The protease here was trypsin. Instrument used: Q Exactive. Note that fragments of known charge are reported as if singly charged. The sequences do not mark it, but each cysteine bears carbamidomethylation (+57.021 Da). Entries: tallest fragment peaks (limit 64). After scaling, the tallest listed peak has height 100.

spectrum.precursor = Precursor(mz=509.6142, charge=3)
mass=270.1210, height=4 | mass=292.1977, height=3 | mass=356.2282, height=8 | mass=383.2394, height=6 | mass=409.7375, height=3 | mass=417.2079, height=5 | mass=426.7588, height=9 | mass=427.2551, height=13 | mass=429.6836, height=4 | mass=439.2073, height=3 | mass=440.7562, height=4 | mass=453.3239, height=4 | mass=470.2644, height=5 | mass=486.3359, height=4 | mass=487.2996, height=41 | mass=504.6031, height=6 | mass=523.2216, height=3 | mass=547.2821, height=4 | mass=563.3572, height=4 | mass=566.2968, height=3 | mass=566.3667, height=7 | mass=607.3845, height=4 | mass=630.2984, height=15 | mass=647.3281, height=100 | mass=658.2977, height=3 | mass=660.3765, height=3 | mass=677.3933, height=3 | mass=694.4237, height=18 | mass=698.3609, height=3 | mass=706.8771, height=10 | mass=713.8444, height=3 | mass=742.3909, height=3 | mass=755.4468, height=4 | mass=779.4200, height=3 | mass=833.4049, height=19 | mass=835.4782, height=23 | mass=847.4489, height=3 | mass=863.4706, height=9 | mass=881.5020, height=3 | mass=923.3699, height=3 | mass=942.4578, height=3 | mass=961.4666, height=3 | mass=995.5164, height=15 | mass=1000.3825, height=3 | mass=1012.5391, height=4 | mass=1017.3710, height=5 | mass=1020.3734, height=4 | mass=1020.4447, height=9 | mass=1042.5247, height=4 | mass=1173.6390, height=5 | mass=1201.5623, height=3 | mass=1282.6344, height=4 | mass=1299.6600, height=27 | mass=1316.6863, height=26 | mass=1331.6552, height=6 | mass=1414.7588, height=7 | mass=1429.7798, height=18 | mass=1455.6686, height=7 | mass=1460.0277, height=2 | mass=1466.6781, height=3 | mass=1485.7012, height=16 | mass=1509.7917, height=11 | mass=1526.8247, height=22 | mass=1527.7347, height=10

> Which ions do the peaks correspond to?
  647.3281 y5
  487.2996 y4
  1299.6600 y10-NH3
  1316.6863 y10
  1526.8247 prec
  833.4049 y6
  694.4237 b6
  1429.7798 y11
  630.2984 y5-NH3
  706.8771 y11-NH3 2+
  863.4706 b7-NH3
  356.2282 y3-NH3
  566.3667 b5
  417.2079 y6 2+
  440.7562 b7 2+
  677.3933 b6-NH3
  961.4666 y7

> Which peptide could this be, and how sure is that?
PIKLNQWCNVVR
Confidence in the match: 0.99
Not ruled out: -